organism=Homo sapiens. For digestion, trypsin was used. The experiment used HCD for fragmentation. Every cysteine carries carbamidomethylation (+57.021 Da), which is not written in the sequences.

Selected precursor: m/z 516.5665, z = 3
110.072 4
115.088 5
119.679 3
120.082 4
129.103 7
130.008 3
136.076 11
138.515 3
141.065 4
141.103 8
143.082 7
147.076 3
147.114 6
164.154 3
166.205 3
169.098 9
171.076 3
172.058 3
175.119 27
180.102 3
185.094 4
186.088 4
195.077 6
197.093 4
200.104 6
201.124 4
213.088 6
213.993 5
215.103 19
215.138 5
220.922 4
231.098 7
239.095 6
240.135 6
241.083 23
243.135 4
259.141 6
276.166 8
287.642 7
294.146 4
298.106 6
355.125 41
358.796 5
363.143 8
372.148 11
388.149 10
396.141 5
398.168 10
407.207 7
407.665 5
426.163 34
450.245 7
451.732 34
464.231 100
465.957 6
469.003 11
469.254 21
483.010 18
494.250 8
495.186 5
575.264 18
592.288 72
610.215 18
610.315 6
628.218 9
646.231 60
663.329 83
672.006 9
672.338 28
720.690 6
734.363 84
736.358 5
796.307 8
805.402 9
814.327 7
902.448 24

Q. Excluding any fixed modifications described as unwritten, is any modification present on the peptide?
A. Nope.

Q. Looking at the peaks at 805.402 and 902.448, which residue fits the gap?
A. The difference is 97.046, which corresponds to proline (P), residue mass 97.053.

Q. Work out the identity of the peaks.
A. 115.088 int(AA-CO) | 141.103 int(PA-CO) | 143.082 int(AA) | 169.098 int(PA) | 175.119 y1 | 185.094 int(DP-CO) | 186.088 int(QG) | 200.104 int(AQ) | 213.088 int(DP) | 231.098 a2 | 240.135 int(PAA) | 241.083 b2-H2O | 259.141 y2-NH3 | 276.166 y2 | 287.642 y5-H2O^2 | 298.106 b3-H2O | 355.125 b4-H2O | 407.207 y3 | 426.163 b5-H2O | 451.732 y9^2 | 464.231 y4 | 575.264 y5-NH3 | 592.288 y5 | 628.218 b7-H2O | 646.231 b7 | 663.329 y6 | 734.363 y7 | 796.307 b9-H2O | 805.402 y8 | 814.327 b9 | 902.448 y9

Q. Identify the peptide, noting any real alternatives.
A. EEGGASDPAAAQGMTR
Est. probability: 99%
Close rivals: none close

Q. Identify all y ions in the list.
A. y1, y2, y3, y4, y5, y6, y7, y8 and y9.

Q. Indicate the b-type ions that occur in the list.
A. b7 and b9.

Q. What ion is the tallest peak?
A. mz=464.231; ion=y4; description=the last 4 residues (GMTR), charge 1+

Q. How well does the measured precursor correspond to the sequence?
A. Calculated m/z: 516.5633; error: +6.1 ppm.